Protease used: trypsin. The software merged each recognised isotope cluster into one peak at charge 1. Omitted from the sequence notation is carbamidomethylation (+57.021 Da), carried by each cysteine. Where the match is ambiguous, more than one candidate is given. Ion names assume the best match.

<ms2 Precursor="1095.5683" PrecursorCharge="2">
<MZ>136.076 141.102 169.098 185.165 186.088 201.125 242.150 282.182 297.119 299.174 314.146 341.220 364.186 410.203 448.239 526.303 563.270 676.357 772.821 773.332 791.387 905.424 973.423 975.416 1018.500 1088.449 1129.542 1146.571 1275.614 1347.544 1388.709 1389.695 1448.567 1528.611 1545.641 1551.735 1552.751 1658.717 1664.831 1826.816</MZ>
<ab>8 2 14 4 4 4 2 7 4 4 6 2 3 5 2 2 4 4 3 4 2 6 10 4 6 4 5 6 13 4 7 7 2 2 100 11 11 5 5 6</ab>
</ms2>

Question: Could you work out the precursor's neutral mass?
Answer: Mass (neutral) 2189.122 Da, computed as (m/z − 1.00728) × 2.

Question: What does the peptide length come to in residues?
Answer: Residue count: 19.

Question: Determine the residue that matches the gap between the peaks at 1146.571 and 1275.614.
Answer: It works out to 129.043, which fits glutamate (E) (residue mass 129.043).

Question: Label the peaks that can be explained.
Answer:
448.239 → y4
563.270 → y5
676.357 → y6
791.387 → y7
905.424 → y8
1018.500 → y9
1146.571 → y10
1275.614 → y11
1388.709 → y12
1551.735 → y13
1664.831 → y14
341.220 → b3
526.303 → b5
1129.542 → y10-NH3
185.165 → a2
299.174 → int LQG
314.146 → int QGQ
136.076 → imm Y
1552.751 → y13 M+1

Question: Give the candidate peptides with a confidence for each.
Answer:
- VLQGQIYLEQLNDLDATEK: very strong

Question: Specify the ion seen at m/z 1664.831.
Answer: Identity of m/z 1664.831: y14 - the last 14 residues (IYLEQLNDLDATEK), charge 1+.